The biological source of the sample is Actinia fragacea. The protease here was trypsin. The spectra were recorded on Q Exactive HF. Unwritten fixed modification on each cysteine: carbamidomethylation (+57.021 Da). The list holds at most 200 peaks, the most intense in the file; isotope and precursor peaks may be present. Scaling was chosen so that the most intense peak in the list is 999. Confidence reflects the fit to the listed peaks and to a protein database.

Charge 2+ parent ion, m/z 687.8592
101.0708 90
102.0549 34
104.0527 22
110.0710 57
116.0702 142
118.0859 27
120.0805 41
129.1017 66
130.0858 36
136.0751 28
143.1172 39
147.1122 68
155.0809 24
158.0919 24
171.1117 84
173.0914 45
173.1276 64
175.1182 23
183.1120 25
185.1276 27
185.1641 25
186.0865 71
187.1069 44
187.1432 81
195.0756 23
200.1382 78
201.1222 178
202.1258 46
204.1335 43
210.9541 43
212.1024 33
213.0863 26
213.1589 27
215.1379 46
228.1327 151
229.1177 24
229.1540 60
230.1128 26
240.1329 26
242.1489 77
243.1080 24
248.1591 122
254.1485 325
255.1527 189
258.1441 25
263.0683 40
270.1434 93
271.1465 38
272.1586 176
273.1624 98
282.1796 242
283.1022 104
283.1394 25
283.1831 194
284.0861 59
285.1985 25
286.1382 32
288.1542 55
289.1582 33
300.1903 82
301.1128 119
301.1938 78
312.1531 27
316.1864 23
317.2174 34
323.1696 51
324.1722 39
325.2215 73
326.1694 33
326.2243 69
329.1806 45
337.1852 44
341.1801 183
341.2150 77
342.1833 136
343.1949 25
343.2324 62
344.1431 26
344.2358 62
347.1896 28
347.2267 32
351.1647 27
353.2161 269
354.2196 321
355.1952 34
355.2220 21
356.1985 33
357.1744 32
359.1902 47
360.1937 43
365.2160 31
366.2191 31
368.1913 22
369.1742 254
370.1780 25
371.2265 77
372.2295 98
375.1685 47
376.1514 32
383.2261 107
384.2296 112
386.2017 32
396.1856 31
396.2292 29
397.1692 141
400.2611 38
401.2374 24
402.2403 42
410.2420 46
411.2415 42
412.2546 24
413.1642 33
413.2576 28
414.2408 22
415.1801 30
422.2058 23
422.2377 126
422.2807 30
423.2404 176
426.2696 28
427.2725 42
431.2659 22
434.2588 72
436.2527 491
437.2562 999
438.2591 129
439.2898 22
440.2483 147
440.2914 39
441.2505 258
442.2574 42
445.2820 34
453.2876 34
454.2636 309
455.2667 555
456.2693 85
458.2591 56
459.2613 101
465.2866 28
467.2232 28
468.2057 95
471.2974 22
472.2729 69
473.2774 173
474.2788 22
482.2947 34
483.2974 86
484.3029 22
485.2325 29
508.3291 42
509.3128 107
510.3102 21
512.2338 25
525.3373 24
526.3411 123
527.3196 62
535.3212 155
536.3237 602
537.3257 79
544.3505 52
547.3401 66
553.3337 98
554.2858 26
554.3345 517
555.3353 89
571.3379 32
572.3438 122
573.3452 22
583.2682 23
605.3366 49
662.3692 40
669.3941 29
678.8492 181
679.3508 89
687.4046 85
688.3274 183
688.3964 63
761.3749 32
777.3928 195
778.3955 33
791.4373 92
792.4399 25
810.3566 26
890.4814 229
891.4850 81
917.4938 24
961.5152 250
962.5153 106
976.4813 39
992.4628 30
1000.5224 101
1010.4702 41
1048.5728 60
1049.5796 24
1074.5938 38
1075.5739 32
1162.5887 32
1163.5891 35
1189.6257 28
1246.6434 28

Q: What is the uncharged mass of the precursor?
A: That works out to 1373.704 Da: (m/z − 1.00728) × 2.

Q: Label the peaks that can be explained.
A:
147.1122 → y1 +K
248.1591 → y2 +T
347.2267 → y3 +V
434.2588 → y4 +S
547.3401 → y5 +I
662.3692 → y6 +D
777.3928 → y7 +D
890.4814 → y8 +I
961.5152 → y9 +A
1074.5938 → y10 +I
1189.6257 → y11 +D
1246.6434 → y12 +G
186.0865 → b2 +QG
301.1128 → b3 +D
485.2325 → b5 +IA
129.1017 → y1-H2O
130.0858 → y1-NH3
283.1022 → b3-H2O
284.0861 → b3-NH3
396.1856 → b4-H2O
397.1692 → b4-NH3
467.2232 → b5-H2O
468.2057 → b5-NH3
810.3566 → b8-H2O
1010.4702 → b10-H2O
101.0708 → a1
158.0919 → a2
678.8492 → prec-H2O(2+)
679.3508 → prec-H2O(2+)+i
778.3955 → y7+i
891.4850 → y8+i
962.5153 → y9+i

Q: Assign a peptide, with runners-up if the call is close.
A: QGDIAIDDISVTK [99%]

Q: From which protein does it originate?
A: LOW QUALITY PROTEIN: MAM and LDL-receptor class A domain-containing protein 2-like (LOC116291549, A0A6P8HPJ0, Actinia tenebrosa), residues 384 to 396 (not unique: other genes encoding it, 2).